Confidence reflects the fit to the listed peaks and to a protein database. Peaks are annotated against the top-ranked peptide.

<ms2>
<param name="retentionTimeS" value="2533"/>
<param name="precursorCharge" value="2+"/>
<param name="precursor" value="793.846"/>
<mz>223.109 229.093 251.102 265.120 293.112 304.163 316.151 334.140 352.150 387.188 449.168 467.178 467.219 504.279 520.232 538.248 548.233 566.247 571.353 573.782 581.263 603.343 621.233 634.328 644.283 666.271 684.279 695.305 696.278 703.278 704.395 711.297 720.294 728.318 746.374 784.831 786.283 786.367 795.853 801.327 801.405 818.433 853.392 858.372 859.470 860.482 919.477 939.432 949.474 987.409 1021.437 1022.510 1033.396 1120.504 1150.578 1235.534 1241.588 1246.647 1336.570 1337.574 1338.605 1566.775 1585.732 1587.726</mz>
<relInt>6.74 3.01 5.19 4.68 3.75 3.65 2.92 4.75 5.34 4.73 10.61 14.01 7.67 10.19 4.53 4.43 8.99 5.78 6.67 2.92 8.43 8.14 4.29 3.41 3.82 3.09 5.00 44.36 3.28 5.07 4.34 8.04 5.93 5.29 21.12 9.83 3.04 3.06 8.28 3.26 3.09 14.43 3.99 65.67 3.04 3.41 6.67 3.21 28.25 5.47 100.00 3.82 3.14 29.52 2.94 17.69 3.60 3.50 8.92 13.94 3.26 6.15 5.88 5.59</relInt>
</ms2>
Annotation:
m/z 304.163: y2 +ER
m/z 467.219: y3 +Y
m/z 581.263: y4 +N
m/z 695.305: y5 +N
m/z 858.372: y6 +Y
m/z 1021.437: y7 +Y
m/z 1120.504: y8 +V
m/z 1235.534: y9 +D
m/z 1336.570: y10 +T
m/z 251.102: b2 +SY
m/z 352.150: b3 +T
m/z 467.178: b4 +D
m/z 566.247: b5 +V
m/z 334.140: b3-H2O
m/z 449.168: b4-H2O
m/z 548.233: b5-H2O
m/z 711.297: b6-H2O
m/z 223.109: a2
m/z 538.248: a5
m/z 784.831: prec-H2O²⁺
m/z 229.093: int(NN)
m/z 265.120: int(YT)
m/z 293.112: int(YE)
m/z 316.151: int(TDV)
m/z 1337.574: y10 13C
Interpretation: SYTDVYYNNYER [confident]
Chemical formula: C71H95N17O25
Bonds covered: 9 of 11
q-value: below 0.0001
Stretches of unproven order: S1-Y2, E11-R12

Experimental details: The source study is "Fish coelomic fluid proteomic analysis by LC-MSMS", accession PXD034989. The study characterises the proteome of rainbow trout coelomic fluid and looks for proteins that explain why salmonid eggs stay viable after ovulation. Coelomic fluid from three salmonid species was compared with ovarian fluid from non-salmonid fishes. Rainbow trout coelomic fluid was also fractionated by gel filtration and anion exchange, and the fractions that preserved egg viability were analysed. The protease here was trypsin. The instrument was timsTOF Pro.